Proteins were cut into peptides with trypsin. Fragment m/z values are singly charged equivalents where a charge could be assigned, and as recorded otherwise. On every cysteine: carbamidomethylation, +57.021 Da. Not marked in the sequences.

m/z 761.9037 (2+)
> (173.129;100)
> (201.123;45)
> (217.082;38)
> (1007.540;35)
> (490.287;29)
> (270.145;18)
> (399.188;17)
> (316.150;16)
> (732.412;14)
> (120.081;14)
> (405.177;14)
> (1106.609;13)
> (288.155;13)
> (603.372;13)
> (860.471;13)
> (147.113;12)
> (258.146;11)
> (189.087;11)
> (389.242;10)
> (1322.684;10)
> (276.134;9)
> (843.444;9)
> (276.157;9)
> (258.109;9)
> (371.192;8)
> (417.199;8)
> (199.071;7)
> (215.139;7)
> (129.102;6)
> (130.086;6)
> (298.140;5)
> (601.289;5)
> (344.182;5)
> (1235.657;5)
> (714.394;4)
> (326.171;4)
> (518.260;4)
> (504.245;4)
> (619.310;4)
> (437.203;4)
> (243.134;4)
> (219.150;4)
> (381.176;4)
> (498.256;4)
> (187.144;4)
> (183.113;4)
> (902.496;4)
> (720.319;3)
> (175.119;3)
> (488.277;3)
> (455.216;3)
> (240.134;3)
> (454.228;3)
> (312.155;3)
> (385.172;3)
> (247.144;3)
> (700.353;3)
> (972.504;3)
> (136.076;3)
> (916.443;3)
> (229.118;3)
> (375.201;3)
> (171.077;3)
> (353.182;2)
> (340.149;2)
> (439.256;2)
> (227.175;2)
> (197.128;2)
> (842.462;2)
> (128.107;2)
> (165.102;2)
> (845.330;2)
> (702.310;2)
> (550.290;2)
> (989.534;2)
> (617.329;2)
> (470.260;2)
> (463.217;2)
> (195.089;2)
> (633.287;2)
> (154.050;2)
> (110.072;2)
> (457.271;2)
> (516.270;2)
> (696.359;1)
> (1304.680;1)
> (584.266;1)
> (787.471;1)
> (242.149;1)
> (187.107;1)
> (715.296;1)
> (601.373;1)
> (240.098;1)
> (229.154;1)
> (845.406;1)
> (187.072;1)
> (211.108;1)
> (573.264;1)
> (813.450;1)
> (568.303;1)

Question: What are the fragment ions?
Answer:
  173.129 a2
  201.123 b2
  217.082 int. SE
  1007.540 y8
  490.287 y4
  270.145 b3-H2O
  399.188 b4-H2O
  316.150 int. SEV
  732.412 y6
  120.081 imm(F)
  405.177 int. FQE
  1106.609 y9
  288.155 b3
  603.372 y5
  860.471 y7
  147.113 y1
  258.146 y2-H2O
  189.087 int. SE-CO
  389.242 y3
  1322.684 y11
  276.134 int. FQ
  843.444 y7-NH3
  276.157 y2
  258.109 int. QE
  371.192 int. QEI
  417.199 b4
  199.071 int. SE-H2O
  215.139 int. IT
  129.102 y1-H2O
  130.086 y1-NH3
  298.140 int. SEV-H2O
  344.182 int. EIT
  1235.657 y10
  326.171 int. EIT-H2O
  518.260 int. FQEI
  504.245 int. EVFQ
  243.134 int. EI
  219.150 int. VF-CO
  498.256 b5-H2O
  187.144 int. IT-CO
  183.113 b2-H2O
  247.144 int. VF
  229.118 int. EV
  375.201 int. VFQ
  353.182 int. QEI-H2O
  197.128 int. IT-H2O
  842.462 y7-H2O
  989.534 y8-H2O
  463.217 int. SEVF
  516.270 b5
  1304.680 y11-H2O
  240.098 int. QE-H2O
  211.108 int. EV-H2O

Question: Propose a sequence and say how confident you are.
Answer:
1. SLSEVFQEITLEK (confident)

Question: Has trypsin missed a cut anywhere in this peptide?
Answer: None were missed.